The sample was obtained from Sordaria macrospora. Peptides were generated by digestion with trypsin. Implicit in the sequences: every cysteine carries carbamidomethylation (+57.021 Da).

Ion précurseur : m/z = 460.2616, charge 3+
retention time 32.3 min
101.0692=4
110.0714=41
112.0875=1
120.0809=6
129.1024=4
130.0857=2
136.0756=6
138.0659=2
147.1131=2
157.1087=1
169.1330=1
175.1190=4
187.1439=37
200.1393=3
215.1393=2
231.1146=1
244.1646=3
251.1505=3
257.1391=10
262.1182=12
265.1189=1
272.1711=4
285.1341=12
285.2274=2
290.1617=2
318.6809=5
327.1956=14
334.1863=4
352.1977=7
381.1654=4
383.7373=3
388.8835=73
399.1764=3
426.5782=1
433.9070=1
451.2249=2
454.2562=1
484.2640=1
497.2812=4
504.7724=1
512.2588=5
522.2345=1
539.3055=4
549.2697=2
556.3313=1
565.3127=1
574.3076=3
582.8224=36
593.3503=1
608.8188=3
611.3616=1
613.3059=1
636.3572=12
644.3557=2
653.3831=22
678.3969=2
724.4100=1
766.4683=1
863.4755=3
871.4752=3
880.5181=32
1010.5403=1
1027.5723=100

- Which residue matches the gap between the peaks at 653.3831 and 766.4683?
  The spacing of 113.0852 matches leucine or isoleucine (L/I), whose residue mass is 113.0841.

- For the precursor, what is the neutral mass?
  Subtract 1.00728 from the m/z and multiply the result by 3: 1377.763 Da.

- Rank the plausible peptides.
  TIHFNLPGARPR
How sure: 99%

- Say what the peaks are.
  110.0714 is immonium H; 112.0875 is immonium R-17; 120.0809 is immonium F; 157.1087 is y1-18; 175.1190 is y1; 187.1439 is a2; 215.1393 is b2; 251.1505 is int. IH; 257.1391 is int. HF-28; 262.1182 is int. FN; 272.1711 is y2; 285.1341 is int. HF; 318.6809 is y6-17^2+; 327.1956 is y6^2+; 334.1863 is b3-18; 352.1977 is b3; 383.7373 is y7^2+; 388.8835 is y10^3+; 399.1764 is int. HFN; 426.5782 is y11^3+; 454.2562 is precursor-18^3+; 512.2588 is int. IHFN; 539.3055 is y5-17; 556.3313 is y5; 574.3076 is y10-17^2+; 582.8224 is y10^2+; 613.3059 is b5; 636.3572 is y6-17; 653.3831 is y6; 766.4683 is y7; 880.5181 is y8; 1027.5723 is y9